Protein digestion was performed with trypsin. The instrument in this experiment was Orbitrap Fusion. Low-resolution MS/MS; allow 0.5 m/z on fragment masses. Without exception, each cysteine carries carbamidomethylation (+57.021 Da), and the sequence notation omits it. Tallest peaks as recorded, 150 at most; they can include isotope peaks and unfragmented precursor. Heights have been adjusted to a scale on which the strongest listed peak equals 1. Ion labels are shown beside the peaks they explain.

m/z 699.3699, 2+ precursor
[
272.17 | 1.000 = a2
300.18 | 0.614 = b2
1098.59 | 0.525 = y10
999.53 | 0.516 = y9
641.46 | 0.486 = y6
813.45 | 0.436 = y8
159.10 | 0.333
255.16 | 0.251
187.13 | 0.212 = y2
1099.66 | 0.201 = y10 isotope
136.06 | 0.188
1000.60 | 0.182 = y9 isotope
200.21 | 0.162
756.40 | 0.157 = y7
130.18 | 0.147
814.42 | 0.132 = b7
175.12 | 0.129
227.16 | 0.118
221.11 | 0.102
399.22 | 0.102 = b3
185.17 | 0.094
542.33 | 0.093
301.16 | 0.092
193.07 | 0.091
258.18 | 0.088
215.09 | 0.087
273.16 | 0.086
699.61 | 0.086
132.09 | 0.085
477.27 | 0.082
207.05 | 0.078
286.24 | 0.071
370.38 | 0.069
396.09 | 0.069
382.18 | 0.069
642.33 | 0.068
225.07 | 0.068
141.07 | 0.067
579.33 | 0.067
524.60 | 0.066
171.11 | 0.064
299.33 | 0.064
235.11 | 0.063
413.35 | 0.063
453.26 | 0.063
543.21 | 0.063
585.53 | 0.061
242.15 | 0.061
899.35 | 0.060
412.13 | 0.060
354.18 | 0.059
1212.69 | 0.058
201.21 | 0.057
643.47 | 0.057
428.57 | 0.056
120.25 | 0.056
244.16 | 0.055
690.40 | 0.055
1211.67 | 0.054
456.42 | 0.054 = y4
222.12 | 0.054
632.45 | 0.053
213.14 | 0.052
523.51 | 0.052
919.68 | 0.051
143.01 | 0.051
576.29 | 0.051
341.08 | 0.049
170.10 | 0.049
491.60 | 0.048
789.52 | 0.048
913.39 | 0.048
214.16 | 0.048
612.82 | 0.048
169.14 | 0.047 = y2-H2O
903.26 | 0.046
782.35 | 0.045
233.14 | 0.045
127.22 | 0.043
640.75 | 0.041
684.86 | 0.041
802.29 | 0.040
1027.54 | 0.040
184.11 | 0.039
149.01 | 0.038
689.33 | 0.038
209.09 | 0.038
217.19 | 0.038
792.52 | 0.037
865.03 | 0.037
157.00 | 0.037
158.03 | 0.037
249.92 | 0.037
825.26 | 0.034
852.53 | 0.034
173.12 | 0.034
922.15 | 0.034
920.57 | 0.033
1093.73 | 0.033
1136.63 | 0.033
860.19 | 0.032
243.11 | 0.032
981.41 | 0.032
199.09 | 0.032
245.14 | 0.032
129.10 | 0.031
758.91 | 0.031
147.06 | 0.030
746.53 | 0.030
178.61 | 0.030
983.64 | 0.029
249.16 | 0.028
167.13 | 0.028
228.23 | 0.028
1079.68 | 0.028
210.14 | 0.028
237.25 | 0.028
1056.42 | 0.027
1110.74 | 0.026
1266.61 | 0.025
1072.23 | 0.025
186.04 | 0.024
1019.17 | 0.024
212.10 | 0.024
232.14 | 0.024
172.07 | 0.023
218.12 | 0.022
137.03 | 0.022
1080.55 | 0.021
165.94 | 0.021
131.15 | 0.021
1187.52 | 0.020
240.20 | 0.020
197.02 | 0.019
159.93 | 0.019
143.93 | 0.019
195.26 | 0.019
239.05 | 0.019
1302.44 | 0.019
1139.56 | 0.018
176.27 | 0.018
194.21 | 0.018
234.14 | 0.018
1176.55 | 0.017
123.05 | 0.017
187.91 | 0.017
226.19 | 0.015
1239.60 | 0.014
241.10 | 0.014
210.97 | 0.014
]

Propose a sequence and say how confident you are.
WIVWGDGQIRPA
P(correct): 99%

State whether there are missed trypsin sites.
No.

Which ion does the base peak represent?
The ion a2 accounts for m/z 272.17: the first 2 residues (WI), charge 1+, minus CO.

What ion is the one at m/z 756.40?
m/z 756.40 is y7: the last 7 residues (DGQIRPA), charge 1+.

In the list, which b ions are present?
b2, b3 and b7.